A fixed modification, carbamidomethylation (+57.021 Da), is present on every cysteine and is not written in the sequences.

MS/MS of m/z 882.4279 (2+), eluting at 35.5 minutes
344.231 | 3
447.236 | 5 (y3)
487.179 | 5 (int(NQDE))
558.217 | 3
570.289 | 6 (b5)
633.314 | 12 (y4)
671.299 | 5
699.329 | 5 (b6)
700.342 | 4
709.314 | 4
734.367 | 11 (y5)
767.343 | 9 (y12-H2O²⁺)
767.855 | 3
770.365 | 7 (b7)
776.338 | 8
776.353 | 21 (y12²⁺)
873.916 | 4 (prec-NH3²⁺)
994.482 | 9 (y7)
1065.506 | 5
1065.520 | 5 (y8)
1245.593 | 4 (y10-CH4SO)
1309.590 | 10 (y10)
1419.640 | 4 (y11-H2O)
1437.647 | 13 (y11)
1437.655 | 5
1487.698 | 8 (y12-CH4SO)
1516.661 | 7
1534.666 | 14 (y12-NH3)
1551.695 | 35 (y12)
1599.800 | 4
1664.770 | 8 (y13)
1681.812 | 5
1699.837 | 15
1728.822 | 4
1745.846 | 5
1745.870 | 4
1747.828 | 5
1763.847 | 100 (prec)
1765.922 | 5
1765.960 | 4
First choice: VINQDEALM[+15.9949]TWYHK
Assignment confidence: 99%
Chemical formula: C79H118N20O24S | Share of listed intensity explained: 75% | From protein: Peptidase S8 (D1632_14605, A0A3M7L7S0) | Protein positions: 26-39 | Precursor neutral mass: 1762.841 Da | Order not shown by the fragments: L8-M9, Y12-K14

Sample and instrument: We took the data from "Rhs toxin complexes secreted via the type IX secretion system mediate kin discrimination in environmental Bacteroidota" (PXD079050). Source species: Chryseobacterium nematophagum. Overnight culture supernatants were filtered and proteins precipitated with TCA, then digested with trypsin by FASP. Peptides were run by nanoLC on a C18 Aurora column coupled to a timsTOF HT in DDA-PASEF mode. Conditions of this sample: material: culture supernatant (secreted proteins); time: overnight culture; extract: TCA precipitation. The proteins had been digested by trypsin. Acquisition was done on timsTOF HT.